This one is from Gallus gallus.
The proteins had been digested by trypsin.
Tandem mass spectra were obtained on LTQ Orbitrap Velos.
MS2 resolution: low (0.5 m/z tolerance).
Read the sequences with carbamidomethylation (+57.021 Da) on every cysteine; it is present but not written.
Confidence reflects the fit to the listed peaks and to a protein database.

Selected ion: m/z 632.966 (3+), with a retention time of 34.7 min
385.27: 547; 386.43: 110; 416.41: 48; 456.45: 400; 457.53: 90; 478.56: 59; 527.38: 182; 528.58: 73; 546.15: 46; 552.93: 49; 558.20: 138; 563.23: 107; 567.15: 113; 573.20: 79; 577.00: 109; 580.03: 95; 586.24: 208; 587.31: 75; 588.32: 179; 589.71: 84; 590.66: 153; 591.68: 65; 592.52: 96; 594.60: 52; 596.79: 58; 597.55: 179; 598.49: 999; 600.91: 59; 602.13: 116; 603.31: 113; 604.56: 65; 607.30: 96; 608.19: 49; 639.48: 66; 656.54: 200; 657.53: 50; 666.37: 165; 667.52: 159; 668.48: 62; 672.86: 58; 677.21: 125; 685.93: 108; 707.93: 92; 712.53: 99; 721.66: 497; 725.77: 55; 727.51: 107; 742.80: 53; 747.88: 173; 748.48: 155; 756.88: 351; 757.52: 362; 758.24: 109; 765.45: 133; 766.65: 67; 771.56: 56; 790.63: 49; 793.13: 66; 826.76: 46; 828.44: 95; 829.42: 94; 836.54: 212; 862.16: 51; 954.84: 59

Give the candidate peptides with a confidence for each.
HGEDAGVVCSGTAEAAPLR
Estimated confidence: confident, 99%

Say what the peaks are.
385.27 y3
386.43 y3 M+1
456.45 y4
457.53 y4 M+1
527.38 y5
528.58 y5 M+1
567.15 y11^2 or b6
577.00 b12-H2O^2
656.54 y6
657.53 y6 M+1
666.37 b7
712.53 b15-H2O^2
721.66 b15^2
727.51 y7
756.88 b16^2
765.45 b8
766.65 b8 M+1
828.44 y8
862.16 b18^2

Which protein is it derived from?
Soluble scavenger receptor cysteine-rich domain-containing protein SSC5D (CD163L, A0A8V0XR98), residues 892 to 910 (other genes whose proteins hold it: 2).

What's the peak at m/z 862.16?
The ion b18^2 gives the peak at m/z 862.16; it corresponds to the first 18 residues (HGEDAGVVCSGTAEAAPL), charge 2+.